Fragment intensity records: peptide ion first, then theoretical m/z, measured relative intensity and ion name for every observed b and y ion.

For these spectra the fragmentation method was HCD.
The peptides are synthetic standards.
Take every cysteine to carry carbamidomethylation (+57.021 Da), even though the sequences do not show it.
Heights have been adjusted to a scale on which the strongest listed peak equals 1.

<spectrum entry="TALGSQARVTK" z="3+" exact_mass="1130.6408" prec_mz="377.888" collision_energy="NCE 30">
<ms2>
<pt x="147.113" I="0.31" label="y1"/>
<pt x="173.092" I="0.53" label="b2"/>
<pt x="248.160" I="0.12" label="y2"/>
<pt x="343.198" I="0.04" label="b4"/>
<pt x="351.716" I="0.10" label="y6 2+"/>
<pt x="395.233" I="0.35" label="y7 2+"/>
<pt x="423.743" I="1.00" label="y8 2+"/>
<pt x="480.285" I="0.79" label="y9 2+"/>
<pt x="503.330" I="0.07" label="y4"/>
<pt x="515.804" I="0.14" label="y10 2+"/>
<pt x="574.367" I="0.22" label="y5"/>
<pt x="702.426" I="0.20" label="y6"/>
<pt x="789.458" I="0.17" label="y7"/>
<pt x="846.479" I="0.77" label="y8"/>
</ms2>
</spectrum>

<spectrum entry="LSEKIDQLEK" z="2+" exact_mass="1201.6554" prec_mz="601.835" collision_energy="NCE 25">
<ms2>
<pt x="147.113" I="0.30" label="y1"/>
<pt x="201.123" I="0.15" label="b2"/>
<pt x="276.155" I="0.18" label="y2"/>
<pt x="330.166" I="0.05" label="b3"/>
<pt x="389.239" I="0.07" label="y3"/>
<pt x="407.719" I="0.02" label="b7 2+"/>
<pt x="437.256" I="0.14" label="y7 2+"/>
<pt x="458.261" I="0.09" label="b4"/>
<pt x="464.261" I="0.02" label="b8 2+"/>
<pt x="501.777" I="0.36" label="y8 2+"/>
<pt x="517.298" I="0.24" label="y4"/>
<pt x="528.782" I="0.02" label="b9 2+"/>
<pt x="545.293" I="1.00" label="y9 2+"/>
<pt x="571.345" I="0.16" label="b5"/>
<pt x="632.325" I="0.32" label="y5"/>
<pt x="686.372" I="0.19" label="b6"/>
<pt x="745.409" I="0.42" label="y6"/>
<pt x="814.430" I="0.09" label="b7"/>
<pt x="873.504" I="0.21" label="y7"/>
<pt x="927.515" I="0.10" label="b8"/>
<pt x="1002.547" I="0.15" label="y8"/>
<pt x="1056.557" I="0.16" label="b9"/>
<pt x="1089.579" I="0.08" label="y9"/>
</ms2>
</spectrum>

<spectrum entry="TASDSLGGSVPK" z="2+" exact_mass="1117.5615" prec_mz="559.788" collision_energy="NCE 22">
<ms2>
<pt x="147.113" I="0.08" label="y1"/>
<pt x="173.092" I="0.72" label="b2"/>
<pt x="244.166" I="0.46" label="y2"/>
<pt x="260.124" I="0.10" label="b3"/>
<pt x="375.151" I="0.09" label="b4"/>
<pt x="462.183" I="0.06" label="b5"/>
<pt x="473.746" I="0.54" label="y10 2+"/>
<pt x="487.287" I="0.09" label="y5"/>
<pt x="509.264" I="0.09" label="y11 2+"/>
<pt x="544.309" I="0.48" label="y6"/>
<pt x="575.267" I="0.14" label="b6"/>
<pt x="744.425" I="0.14" label="y8"/>
<pt x="859.452" I="0.13" label="y9"/>
<pt x="875.411" I="0.09" label="b10"/>
<pt x="946.484" I="1.00" label="y10"/>
</ms2>
</spectrum>

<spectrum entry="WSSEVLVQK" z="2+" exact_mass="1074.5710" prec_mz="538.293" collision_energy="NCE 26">
<ms2>
<pt x="147.113" I="0.21" label="y1"/>
<pt x="274.119" I="0.35" label="b2"/>
<pt x="275.171" I="0.29" label="y2"/>
<pt x="374.240" I="0.27" label="y3"/>
<pt x="487.324" I="0.39" label="y4"/>
<pt x="490.193" I="0.04" label="b4"/>
<pt x="586.392" I="0.52" label="y5"/>
<pt x="702.346" I="0.04" label="b6"/>
<pt x="715.435" I="0.20" label="y6"/>
<pt x="802.467" I="1.00" label="y7"/>
<pt x="889.499" I="0.94" label="y8"/>
<pt x="929.473" I="0.04" label="b8"/>
</ms2>
</spectrum>

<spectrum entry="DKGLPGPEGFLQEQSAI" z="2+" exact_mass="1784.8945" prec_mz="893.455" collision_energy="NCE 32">
<ms2>
<pt x="132.102" I="0.28" label="y1"/>
<pt x="203.139" I="0.27" label="y2"/>
<pt x="244.129" I="0.18" label="b2"/>
<pt x="290.171" I="0.19" label="y3"/>
<pt x="301.151" I="0.33" label="b3"/>
<pt x="414.235" I="1.00" label="b4"/>
<pt x="418.230" I="0.10" label="y4"/>
<pt x="499.751" I="0.03" label="b10 2+"/>
<pt x="511.287" I="0.07" label="b5"/>
<pt x="556.293" I="0.05" label="b11 2+"/>
<pt x="568.309" I="0.11" label="b6"/>
<pt x="620.322" I="0.04" label="b12 2+"/>
<pt x="684.843" I="0.05" label="b13 2+"/>
<pt x="792.389" I="0.06" label="b15 2+"/>
<pt x="794.404" I="0.14" label="b8"/>
<pt x="851.426" I="0.08" label="b9"/>
<pt x="998.494" I="0.25" label="b10"/>
<pt x="1111.578" I="0.20" label="b11"/>
<pt x="1218.600" I="0.04" label="y11"/>
<pt x="1239.637" I="0.18" label="b12"/>
<pt x="1368.679" I="0.08" label="b13"/>
<pt x="1372.674" I="0.21" label="y13"/>
</ms2>
</spectrum>

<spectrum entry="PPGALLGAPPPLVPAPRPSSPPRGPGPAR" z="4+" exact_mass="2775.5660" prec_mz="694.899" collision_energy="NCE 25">
<ms2>
<pt x="175.119" I="0.08" label="y1"/>
<pt x="323.171" I="0.07" label="b4"/>
<pt x="436.255" I="0.17" label="b5"/>
<pt x="549.340" I="0.16" label="b6"/>
<pt x="554.305" I="0.02" label="y6"/>
<pt x="606.361" I="0.04" label="b7"/>
<pt x="668.381" I="0.08" label="y20 3+"/>
<pt x="677.398" I="0.27" label="b8"/>
<pt x="700.732" I="1.00" label="y21 3+"/>
<pt x="724.411" I="0.13" label="y22 3+"/>
<pt x="741.764" I="0.06" label="b23 3+"/>
<pt x="743.419" I="0.47" label="y23 3+"/>
<pt x="781.113" I="0.16" label="y24 3+"/>
<pt x="798.940" I="0.05" label="y16 2+"/>
<pt x="818.808" I="0.08" label="y25 3+"/>
<pt x="861.494" I="0.05" label="y27 3+"/>
<pt x="868.159" I="0.04" label="b28 3+"/>
</ms2>
</spectrum>

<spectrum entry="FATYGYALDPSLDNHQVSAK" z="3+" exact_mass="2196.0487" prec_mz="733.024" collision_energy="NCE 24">
<ms2>
<pt x="147.113" I="0.05" label="y1"/>
<pt x="218.150" I="0.04" label="y2"/>
<pt x="219.113" I="0.06" label="b2"/>
<pt x="305.182" I="0.13" label="y3"/>
<pt x="320.160" I="1.00" label="b3"/>
<pt x="392.209" I="0.02" label="y7 2+"/>
<pt x="404.250" I="0.05" label="y4"/>
<pt x="483.224" I="0.11" label="b4"/>
<pt x="506.265" I="0.02" label="y9 2+"/>
<pt x="532.309" I="0.04" label="y5"/>
<pt x="540.245" I="0.05" label="b5"/>
<pt x="549.781" I="0.02" label="y10 2+"/>
<pt x="598.307" I="0.71" label="y11 2+"/>
<pt x="655.820" I="0.27" label="y12 2+"/>
<pt x="669.368" I="0.04" label="y6"/>
<pt x="703.309" I="0.04" label="b6"/>
<pt x="712.362" I="0.30" label="y13 2+"/>
<pt x="747.881" I="0.51" label="y14 2+"/>
<pt x="774.346" I="0.03" label="b7"/>
<pt x="783.411" I="0.06" label="y7"/>
<pt x="829.413" I="0.30" label="y15 2+"/>
<pt x="857.923" I="0.85" label="y16 2+"/>
<pt x="898.438" I="0.07" label="y8"/>
<pt x="939.455" I="0.50" label="y17 2+"/>
<pt x="989.979" I="0.02" label="y18 2+"/>
<pt x="1002.457" I="0.02" label="b9"/>
<pt x="1011.522" I="0.02" label="y9"/>
<pt x="1098.554" I="0.03" label="y10"/>
<pt x="1195.607" I="0.46" label="y11"/>
<pt x="1310.634" I="0.15" label="y12"/>
<pt x="1423.718" I="0.05" label="y13"/>
<pt x="1494.755" I="0.02" label="y14"/>
</ms2>
</spectrum>

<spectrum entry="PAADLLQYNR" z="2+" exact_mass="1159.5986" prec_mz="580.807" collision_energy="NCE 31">
<ms2>
<pt x="169.097" I="0.60" label="b2"/>
<pt x="175.119" I="0.17" label="y1"/>
<pt x="240.134" I="0.26" label="b3"/>
<pt x="289.162" I="0.04" label="y2"/>
<pt x="355.161" I="0.32" label="b4"/>
<pt x="452.225" I="0.18" label="y3"/>
<pt x="468.245" I="0.15" label="b5"/>
<pt x="532.280" I="0.04" label="y9 2+"/>
<pt x="580.284" I="1.00" label="y4"/>
<pt x="693.368" I="0.41" label="y5"/>
<pt x="806.452" I="0.23" label="y6"/>
<pt x="921.479" I="0.28" label="y7"/>
<pt x="992.516" I="0.52" label="y8"/>
<pt x="1063.553" I="0.39" label="y9"/>
</ms2>
</spectrum>

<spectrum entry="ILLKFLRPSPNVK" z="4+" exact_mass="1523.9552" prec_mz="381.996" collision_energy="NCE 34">
<ms2>
<pt x="147.113" I="0.49" label="y1"/>
<pt x="227.175" I="0.20" label="b2"/>
<pt x="246.181" I="0.18" label="y2"/>
<pt x="340.259" I="0.01" label="b3"/>
<pt x="360.224" I="0.04" label="y3"/>
<pt x="389.253" I="0.04" label="b10 3+"/>
<pt x="395.908" I="0.06" label="y10 3+"/>
<pt x="399.235" I="0.06" label="y7 2+"/>
<pt x="433.603" I="0.04" label="y11 3+"/>
<pt x="455.777" I="0.20" label="y8 2+"/>
<pt x="457.277" I="0.15" label="y4"/>
<pt x="529.311" I="0.93" label="y9 2+"/>
<pt x="534.850" I="0.05" label="b9 2+"/>
<pt x="544.309" I="0.02" label="y5"/>
<pt x="593.359" I="1.00" label="y10 2+"/>
<pt x="641.362" I="0.13" label="y6"/>
<pt x="649.901" I="0.36" label="y11 2+"/>
<pt x="797.463" I="0.03" label="y7"/>
<pt x="910.547" I="0.07" label="y8"/>
<pt x="1057.615" I="0.13" label="y9"/>
</ms2>
</spectrum>

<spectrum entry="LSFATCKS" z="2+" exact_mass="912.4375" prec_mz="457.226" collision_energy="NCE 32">
<ms2>
<pt x="201.123" I="0.77" label="b2"/>
<pt x="234.145" I="0.53" label="y2"/>
<pt x="248.115" I="0.01" label="y4 2+"/>
<pt x="283.634" I="0.01" label="y5 2+"/>
<pt x="357.168" I="0.10" label="y6 2+"/>
<pt x="394.175" I="0.67" label="y3"/>
<pt x="400.684" I="0.01" label="y7 2+"/>
<pt x="419.229" I="0.02" label="b4"/>
<pt x="495.223" I="0.95" label="y4"/>
<pt x="520.277" I="0.01" label="b5"/>
<pt x="566.260" I="0.97" label="y5"/>
<pt x="713.329" I="0.91" label="y6"/>
<pt x="800.361" I="1.00" label="y7"/>
</ms2>
</spectrum>